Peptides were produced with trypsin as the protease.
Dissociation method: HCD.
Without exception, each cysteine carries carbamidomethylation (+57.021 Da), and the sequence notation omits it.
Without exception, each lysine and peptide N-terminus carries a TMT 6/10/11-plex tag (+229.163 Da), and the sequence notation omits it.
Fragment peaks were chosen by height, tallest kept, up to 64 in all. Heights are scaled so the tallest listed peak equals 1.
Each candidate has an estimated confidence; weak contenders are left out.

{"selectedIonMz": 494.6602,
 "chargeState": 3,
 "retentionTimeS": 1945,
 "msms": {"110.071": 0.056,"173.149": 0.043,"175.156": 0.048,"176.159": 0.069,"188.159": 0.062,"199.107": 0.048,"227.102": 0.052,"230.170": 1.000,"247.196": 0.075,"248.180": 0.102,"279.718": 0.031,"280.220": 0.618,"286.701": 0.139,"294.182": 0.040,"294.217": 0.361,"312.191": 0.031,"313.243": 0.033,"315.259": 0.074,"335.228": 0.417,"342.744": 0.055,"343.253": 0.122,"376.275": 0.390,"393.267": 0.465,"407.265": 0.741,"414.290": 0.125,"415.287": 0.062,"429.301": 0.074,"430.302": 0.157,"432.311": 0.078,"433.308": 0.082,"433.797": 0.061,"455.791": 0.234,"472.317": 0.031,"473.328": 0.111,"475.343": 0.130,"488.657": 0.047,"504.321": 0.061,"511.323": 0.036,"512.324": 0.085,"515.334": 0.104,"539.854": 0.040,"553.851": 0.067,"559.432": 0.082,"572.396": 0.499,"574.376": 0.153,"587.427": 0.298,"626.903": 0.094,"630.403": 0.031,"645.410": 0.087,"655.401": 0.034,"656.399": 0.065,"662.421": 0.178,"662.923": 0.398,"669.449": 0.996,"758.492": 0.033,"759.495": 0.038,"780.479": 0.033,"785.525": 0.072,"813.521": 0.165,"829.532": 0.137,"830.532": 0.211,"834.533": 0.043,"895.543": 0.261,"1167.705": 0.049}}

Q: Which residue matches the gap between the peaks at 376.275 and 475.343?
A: It works out to 99.068, which fits valine (V) (residue mass 99.068).

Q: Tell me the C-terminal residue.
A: Lysine, symbol K.

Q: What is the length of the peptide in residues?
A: Residues: 7.

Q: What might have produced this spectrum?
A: KPEPPVK
P(correct): 99%

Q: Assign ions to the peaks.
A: 376.275: y1 | 475.343: y2 | 572.396: y3 | 286.701: y3++ | 669.449: y4 | 335.228: y4++ | 895.543: y6 | 587.427: b1 | 294.217: b1++ | 342.744: b2++ | 813.521: b3 | 407.265: b3++ | 455.791: b4++ | 504.321: b5++ | 553.851: b6++ | 780.479: y5-H2O | 559.432: a1 | 785.525: a3 | 488.657: p-H2O+++ | 199.107: PE-CO internal | 227.102: PE internal | 294.182: PPV internal | 230.170: intact tag

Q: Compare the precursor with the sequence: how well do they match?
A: Theoretical m/z = 494.6601, thus error = +0.1 ppm.

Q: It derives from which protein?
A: ATPase MORC2A (Morc2a, Q69ZX6, Mus musculus), residues 720 to 726.

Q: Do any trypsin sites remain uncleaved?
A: Missed cleavages: none.